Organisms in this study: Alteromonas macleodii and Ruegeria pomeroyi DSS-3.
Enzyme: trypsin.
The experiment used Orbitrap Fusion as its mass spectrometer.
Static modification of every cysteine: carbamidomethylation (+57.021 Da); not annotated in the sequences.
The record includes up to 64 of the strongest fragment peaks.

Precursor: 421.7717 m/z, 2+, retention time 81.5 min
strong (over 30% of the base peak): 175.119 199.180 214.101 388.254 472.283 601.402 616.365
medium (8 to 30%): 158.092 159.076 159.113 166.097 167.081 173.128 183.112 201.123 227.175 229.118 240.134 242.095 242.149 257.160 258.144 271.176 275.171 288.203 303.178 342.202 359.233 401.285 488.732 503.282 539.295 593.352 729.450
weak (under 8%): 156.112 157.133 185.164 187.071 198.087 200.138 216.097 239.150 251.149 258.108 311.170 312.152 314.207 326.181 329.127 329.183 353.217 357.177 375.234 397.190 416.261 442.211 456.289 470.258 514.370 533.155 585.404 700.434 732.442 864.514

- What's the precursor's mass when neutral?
  841.529 Da, found by subtracting 1.00728 from the m/z and multiplying the difference by 2.

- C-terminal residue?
  Residue: lysine (K).

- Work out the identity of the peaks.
  199.180 a2, 227.175 b2, 257.160 y2-H2O, 258.144 y2-NH3, 275.171 y2, 342.202 LLD internal, 357.177 DLQ internal, 388.254 y3, 470.258 LDLQ internal, 503.282 y4, 616.365 y5, 729.450 y6

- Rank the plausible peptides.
  LLLDLQK (very strong)

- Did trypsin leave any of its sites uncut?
  Missed sites: 0.

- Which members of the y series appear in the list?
  y2, y3, y4, y5 and y6.